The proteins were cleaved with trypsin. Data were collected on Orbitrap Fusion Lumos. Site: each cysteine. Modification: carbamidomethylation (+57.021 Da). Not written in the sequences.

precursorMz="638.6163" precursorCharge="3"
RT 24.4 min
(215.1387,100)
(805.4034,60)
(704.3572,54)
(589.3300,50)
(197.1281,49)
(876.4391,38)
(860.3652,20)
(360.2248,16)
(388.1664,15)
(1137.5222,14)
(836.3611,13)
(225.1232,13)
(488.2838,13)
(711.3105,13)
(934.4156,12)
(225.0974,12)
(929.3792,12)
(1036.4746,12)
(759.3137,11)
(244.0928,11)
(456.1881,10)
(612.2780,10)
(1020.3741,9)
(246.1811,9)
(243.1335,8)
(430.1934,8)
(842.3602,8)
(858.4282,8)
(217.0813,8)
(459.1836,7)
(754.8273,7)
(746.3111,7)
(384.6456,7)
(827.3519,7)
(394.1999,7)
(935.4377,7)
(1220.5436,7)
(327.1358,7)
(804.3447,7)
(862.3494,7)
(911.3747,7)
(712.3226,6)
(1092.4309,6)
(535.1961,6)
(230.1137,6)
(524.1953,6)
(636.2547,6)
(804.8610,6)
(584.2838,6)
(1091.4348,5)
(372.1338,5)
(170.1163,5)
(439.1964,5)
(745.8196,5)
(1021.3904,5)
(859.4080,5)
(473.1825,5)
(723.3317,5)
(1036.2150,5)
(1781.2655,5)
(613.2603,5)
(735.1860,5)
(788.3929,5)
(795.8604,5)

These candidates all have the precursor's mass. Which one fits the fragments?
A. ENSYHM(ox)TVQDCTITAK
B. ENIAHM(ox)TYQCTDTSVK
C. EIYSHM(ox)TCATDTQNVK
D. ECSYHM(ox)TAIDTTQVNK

The answer is C. b and y ions with a match: 1 for A, 2 for B, 13 for C and 5 for D.

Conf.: 0.99
Annotation:
215.14 → a2
805.40 → y7
704.36 → y6
589.33 → y5
876.44 → y8
860.37 → b7-H2O
360.22 → y3
1137.52 → y10
836.36 → y14²⁺
225.12 → b2-H2O
488.28 → y4
711.31 → y12²⁺
225.10 → int. SH
1036.47 → y9
759.31 → b6-H2O
612.28 → b5-H2O
246.18 → y2
243.13 → b2
858.43 → y8-H2O
217.08 → int. TD
459.18 → int. DTQN
754.83 → y13²⁺
746.31 → y13-NH3²⁺
827.35 → y14-H2O²⁺
394.20 → y7-H2O²⁺
1092.43 → b9-H2O+i
535.20 → int. YSHM(ox)
230.11 → int. TQ
1091.43 → b9-H2O
372.13 → int. SHM(ox)
745.82 → y13-H2O²⁺
859.41 → y8-NH3
473.18 → int. SHM(ox)T